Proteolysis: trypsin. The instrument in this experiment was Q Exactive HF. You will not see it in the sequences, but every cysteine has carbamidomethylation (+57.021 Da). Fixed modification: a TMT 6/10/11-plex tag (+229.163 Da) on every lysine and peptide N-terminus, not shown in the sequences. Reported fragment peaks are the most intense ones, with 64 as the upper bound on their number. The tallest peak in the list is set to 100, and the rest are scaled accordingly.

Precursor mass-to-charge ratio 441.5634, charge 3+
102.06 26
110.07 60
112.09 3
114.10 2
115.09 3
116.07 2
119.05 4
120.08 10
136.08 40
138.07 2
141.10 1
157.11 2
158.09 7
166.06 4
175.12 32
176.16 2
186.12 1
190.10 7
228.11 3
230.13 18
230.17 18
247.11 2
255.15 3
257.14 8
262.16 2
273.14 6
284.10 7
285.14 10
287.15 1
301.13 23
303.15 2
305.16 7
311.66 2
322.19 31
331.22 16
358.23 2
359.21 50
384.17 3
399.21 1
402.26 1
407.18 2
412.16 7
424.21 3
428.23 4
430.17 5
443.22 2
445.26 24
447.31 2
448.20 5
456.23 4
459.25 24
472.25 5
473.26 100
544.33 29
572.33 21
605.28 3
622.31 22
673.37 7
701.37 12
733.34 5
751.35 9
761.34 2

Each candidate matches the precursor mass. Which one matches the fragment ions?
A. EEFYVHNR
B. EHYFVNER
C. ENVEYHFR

C, which is ENVEYHFR. How many b and y ions match? 2 for A, 2 for B and 11 for C.

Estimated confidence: near certain
Ions assigned:
473.26,b2
110.07,Imm-H
359.21,b1
136.08,Imm-Y
175.12,y1
322.19,y2
544.33,a3
102.06,Imm-E
445.26,a2
459.25,y3
301.13,int. YH
622.31,y4
572.33,b3
230.13,y3++
230.17,cleaved tag
331.22,a1
701.37,b4
285.14,int. HF
120.08,Imm-F
751.35,y5
257.14,int. HF-CO
158.09,y1-NH3
305.16,y2-NH3
673.37,a4
412.16,int. EYH-H2O
273.14,int. YH-CO
733.34,y5-H2O
430.17,int. EYH
448.20,int. YHF
456.23,b2-NH3
605.28,y4-NH3
112.09,Imm-R-NH3
311.66,y4++
303.15,y4-NH3++
157.11,y1-H2O